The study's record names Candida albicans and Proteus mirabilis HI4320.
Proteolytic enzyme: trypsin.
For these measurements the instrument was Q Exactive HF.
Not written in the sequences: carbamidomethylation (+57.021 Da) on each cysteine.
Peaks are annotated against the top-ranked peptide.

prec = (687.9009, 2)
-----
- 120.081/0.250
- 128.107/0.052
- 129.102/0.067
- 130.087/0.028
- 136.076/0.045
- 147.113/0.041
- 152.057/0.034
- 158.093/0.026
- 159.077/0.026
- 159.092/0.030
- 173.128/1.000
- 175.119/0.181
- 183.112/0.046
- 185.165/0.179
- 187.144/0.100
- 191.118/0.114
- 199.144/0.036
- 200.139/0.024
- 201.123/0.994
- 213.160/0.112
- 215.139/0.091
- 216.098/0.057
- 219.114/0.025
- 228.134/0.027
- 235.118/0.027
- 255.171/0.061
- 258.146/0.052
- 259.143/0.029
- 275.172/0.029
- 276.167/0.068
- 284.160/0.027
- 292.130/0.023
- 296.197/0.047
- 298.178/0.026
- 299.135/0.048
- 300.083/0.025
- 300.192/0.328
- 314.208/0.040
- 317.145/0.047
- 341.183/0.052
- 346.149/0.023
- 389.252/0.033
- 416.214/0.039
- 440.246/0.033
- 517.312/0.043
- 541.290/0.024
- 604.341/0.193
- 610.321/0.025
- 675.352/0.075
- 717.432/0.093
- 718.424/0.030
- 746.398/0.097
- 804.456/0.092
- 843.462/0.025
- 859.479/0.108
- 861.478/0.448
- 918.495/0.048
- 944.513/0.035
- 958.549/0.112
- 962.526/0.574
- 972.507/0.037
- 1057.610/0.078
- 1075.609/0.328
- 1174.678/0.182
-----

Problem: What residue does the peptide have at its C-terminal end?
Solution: R = arginine.

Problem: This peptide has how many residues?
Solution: 13 amino acid residues.

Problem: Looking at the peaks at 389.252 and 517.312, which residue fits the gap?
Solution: A difference of 128.060 is observed; it matches glutamine (Q), residue mass 128.059.

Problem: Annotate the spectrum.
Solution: 175.119 = y1; 276.167 = y2; 389.252 = y3; 517.312 = y4; 604.341 = y5; 717.432 = y6; 804.456 = y7; 861.478 = y8; 962.526 = y9; 1075.609 = y10; 1174.678 = y11; 201.123 = b2; 300.192 = b3; 158.093 = y1-17; 259.143 = y2-17; 843.462 = y8-18; 944.513 = y9-18; 183.112 = b2-18; 173.128 = a2; 159.077 = internal TG; 185.165 = internal VL-28; 187.144 = internal LT-28; 199.144 = internal VV; 213.160 = internal VL; 215.139 = internal LT; 216.098 = internal SQ; 258.146 = internal GSL; 296.197 = internal VLT-18; 314.208 = internal VLT

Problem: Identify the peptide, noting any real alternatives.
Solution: TVVLTGSLSQLTR
Posterior probability: 0.99
Lower-ranked matches: none close
Another precursor seems to contribute: TSQVVLAGGIWSR [z=2] - 317.145 = b3; 416.214 = b4; 675.352 = y6; 746.398 = y7; 859.479 = y8; 958.549 = y9; 1057.610 = y10